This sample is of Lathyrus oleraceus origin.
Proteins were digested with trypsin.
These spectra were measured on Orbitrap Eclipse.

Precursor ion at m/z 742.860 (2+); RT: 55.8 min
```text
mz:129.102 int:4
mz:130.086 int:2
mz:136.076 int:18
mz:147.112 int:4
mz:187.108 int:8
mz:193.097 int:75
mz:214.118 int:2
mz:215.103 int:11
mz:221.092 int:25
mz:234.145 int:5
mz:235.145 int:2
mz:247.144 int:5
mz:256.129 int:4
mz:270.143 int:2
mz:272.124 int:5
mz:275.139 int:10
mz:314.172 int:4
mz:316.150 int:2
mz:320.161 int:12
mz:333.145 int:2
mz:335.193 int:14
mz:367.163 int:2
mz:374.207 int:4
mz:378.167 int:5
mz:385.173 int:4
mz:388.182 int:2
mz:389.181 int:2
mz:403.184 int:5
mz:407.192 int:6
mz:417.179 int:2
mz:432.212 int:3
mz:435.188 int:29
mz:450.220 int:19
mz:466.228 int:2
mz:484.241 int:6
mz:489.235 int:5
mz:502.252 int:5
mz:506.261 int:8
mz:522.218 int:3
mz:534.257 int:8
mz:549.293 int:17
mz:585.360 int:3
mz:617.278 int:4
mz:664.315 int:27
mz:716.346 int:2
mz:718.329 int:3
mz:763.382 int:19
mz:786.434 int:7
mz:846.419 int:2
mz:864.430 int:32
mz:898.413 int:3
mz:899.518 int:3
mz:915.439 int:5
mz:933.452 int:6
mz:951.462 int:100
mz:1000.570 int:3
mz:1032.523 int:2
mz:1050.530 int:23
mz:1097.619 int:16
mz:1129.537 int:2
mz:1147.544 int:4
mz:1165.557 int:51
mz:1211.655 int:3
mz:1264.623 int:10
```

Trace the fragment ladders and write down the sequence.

Precursor: m/z 742.860; charge: 2+; neutral mass: 1483.705 Da.

With water plus a proton (19.018) as the starting point, the y ladder from the C-terminus reads:
y1 147.112: +128.094 = K
y2 234.145: +87.033 = S
y3 335.193: +101.048 = T
y4 450.220: +115.027 = D
y5 549.293: +99.073 = V
y6 664.315: +115.022 = D
y7 763.382: +99.067 = V
y8 864.430: +101.048 = T
y9 951.462: +87.032 = S
y10 1050.530: +99.068 = V
y11 1165.557: +115.027 = D
y12 1264.623: +99.066 = V
Intact peptide (MH+) less the final y ion: 220.09 = maybe G + Y; order not shown

The b-ion series, read from the N-terminus, with a start of 1.007 (one proton):
b2 221.092: +220.085 = maybe G + Y; order not shown
b3 320.161: +99.069 = V
b4 435.188: +115.027 = D
b5 534.257: +99.069 = V

Putting the steps together: (220.085 Da)VDVSTVDVDTSK. This is not a full sequence.

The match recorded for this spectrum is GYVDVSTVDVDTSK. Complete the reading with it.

220.085: GY, 220.085 by calculation
The whole peptide comes to 1483.704 Da, against 1483.705 measured.

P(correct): 99%
Interpreted peaks: y1-H2O (129.102), y1-NH3 (130.086), Imm-Y (136.076), y1 (147.112), internal VS (187.108), a2 (193.097), internal VD (215.103), b2 (221.092), y2 (234.145), internal VDV (314.172), internal TVD (316.150), b3 (320.161), y3 (335.193), internal YVD (378.167), internal DVST (403.184), a4 (407.192), b4-H2O (417.179), y4-H2O (432.212), b4 (435.188), y4 (450.220), a5 (506.261), b5 (534.257), y5 (549.293), y6 (664.315), y7 (763.382), y8-H2O (846.419), y8 (864.430), y9-H2O (933.452), y9 (951.462), y10-H2O (1032.523), y10 (1050.530), y11-H2O (1147.544), y11 (1165.557), y12 (1264.623)